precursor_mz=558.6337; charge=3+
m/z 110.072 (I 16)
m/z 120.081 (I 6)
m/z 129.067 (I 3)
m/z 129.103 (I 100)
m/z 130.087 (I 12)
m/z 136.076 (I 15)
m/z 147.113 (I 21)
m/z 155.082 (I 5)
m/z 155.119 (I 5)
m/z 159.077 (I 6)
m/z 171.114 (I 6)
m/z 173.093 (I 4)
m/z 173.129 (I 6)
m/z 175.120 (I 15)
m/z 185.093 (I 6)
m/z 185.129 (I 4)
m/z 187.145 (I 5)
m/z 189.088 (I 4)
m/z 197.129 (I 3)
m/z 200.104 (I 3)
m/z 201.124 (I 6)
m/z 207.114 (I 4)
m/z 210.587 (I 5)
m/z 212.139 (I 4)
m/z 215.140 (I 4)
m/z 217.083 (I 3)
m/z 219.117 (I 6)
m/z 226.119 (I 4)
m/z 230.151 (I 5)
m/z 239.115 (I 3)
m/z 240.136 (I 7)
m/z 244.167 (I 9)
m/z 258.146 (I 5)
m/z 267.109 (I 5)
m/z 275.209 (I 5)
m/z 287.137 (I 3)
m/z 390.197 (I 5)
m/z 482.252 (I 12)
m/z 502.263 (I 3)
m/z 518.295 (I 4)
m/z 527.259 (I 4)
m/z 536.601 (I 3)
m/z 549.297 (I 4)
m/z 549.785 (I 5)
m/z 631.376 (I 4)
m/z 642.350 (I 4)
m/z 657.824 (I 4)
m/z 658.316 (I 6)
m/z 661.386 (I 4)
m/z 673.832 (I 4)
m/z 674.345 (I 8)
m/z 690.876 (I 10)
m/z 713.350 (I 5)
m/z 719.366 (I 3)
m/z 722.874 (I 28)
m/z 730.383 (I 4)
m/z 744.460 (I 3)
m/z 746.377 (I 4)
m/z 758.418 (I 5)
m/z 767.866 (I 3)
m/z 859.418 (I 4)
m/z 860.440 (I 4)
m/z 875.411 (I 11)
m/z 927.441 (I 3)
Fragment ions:
y1-H2O+: 129.103
y1-NH3+: 130.087
y1+: 147.113
b2-H2O+: 212.139
b2+: 230.151
y2-H2O+: 258.146
y3+: 390.197
y12+++: 482.252
y4+: 518.295
y5+: 631.376
y11-CH4SO++: 642.350
y11++: 674.345
b12-H2O++: 690.876
y12++: 722.874
y6+: 744.460
Proposed sequence: KTPPTM(ox)EEILKNEK (99%)
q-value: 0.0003
Source protein: NADH dehydrogenase [ubiquinone] 1 alpha subcomplex assembly factor 2 (NDUFAF2, Q8N183)
Position in protein: 80-93
Stretches of unproven order: K1-T2, P4-E8, N12-E13

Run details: Derived from Homo sapiens. Protease for the digest: trypsin. Setup: Orbitrap Fusion Lumos, HCD.